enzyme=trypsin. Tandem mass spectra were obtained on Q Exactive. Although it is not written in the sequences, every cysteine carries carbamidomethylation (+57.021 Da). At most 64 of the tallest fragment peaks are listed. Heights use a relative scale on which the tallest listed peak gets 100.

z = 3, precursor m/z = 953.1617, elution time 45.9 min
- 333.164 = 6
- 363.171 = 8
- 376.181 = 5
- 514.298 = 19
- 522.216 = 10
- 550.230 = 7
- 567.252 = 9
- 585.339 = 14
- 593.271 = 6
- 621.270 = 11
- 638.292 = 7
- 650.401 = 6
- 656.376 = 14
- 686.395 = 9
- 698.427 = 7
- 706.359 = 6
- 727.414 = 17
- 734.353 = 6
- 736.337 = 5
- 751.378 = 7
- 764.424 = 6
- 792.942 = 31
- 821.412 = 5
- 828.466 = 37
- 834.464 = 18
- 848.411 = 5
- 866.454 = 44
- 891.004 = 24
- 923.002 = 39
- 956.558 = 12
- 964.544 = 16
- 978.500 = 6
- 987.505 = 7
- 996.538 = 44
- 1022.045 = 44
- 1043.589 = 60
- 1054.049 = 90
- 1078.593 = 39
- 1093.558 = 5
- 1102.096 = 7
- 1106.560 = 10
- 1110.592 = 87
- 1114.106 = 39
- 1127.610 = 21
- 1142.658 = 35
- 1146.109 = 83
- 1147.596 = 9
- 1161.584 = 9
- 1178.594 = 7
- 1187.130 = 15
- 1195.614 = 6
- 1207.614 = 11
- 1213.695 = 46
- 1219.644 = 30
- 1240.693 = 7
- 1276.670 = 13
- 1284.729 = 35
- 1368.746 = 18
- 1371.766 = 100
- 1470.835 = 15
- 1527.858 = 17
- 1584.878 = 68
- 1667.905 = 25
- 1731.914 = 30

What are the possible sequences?
  GFTNFALDFLM(ox)GGVSAAVSKTAAAPIER | firm, 99%

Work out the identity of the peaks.
  363.171 internal-FTN
  514.298 y4+
  550.230 b5-NH3+
  585.339 y5+
  621.270 b6-NH3+
  638.292 b6+
  656.376 y6+
  727.414 y7+
  734.353 b7-NH3+
  751.378 b7+
  764.424 y16++
  792.942 y17++
  828.466 y8+
  834.464 y18-CH4SO++
  866.454 y18++
  891.004 y19-CH4SO++
  923.002 y19++
  956.558 y9+
  964.544 y20-CH4SO++
  996.538 y20++
  1022.045 y21-CH4SO++
  1043.589 y10+
  1054.049 y21++
  1078.593 y22-CH4SO++
  1110.592 y22++
  1114.106 y23-CH4SO++
  1142.658 y11+
  1146.109 y23++
  1213.695 y12+
  1219.644 y24++
  1276.670 y25++
  1284.729 y13+
  1371.766 y14+
  1470.835 y15+
  1527.858 y16+
  1584.878 y17+
  1667.905 y18-CH4SO+
  1731.914 y18+

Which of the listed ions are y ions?
y4, y5, y6, y7, y8, y9, y10, y11, y12, y13, y14, y15, y16, y17, y18, y19, y20, y21, y22, y23, y24 and y25.